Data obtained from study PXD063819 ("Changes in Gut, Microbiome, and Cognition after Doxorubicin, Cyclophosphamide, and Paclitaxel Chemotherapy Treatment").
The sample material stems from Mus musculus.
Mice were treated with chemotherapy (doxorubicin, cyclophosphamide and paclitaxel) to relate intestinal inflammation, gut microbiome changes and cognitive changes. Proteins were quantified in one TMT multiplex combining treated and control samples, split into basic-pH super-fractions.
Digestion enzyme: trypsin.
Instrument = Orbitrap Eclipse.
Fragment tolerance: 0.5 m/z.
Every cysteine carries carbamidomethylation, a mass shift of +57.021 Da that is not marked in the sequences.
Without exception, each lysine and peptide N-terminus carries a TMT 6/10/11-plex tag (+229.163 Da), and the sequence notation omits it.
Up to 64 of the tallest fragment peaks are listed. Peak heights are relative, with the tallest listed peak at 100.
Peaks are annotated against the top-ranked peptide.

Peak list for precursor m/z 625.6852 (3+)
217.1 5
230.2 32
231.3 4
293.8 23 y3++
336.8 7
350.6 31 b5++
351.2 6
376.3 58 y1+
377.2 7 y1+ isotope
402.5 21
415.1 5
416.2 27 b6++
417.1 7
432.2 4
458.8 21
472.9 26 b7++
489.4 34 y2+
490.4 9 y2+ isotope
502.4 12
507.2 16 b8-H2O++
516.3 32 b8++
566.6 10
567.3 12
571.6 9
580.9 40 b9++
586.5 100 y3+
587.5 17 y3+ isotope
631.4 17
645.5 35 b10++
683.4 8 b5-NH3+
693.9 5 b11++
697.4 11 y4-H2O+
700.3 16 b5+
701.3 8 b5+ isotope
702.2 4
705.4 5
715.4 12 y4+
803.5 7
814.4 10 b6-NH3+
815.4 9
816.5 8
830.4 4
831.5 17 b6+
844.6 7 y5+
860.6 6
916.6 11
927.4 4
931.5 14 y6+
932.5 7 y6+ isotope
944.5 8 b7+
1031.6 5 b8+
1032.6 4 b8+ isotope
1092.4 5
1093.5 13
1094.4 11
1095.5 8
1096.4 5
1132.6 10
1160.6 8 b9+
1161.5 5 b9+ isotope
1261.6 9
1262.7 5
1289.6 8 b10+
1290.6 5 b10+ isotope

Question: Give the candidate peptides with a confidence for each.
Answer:
  RGAGEMLSEEPLK [0.99]

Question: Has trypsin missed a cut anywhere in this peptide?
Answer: 1 in total, after R1.

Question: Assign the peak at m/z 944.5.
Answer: The ion observed at m/z 944.5 is b7+. It represents the first 7 residues (RGAGEML), charge 1+.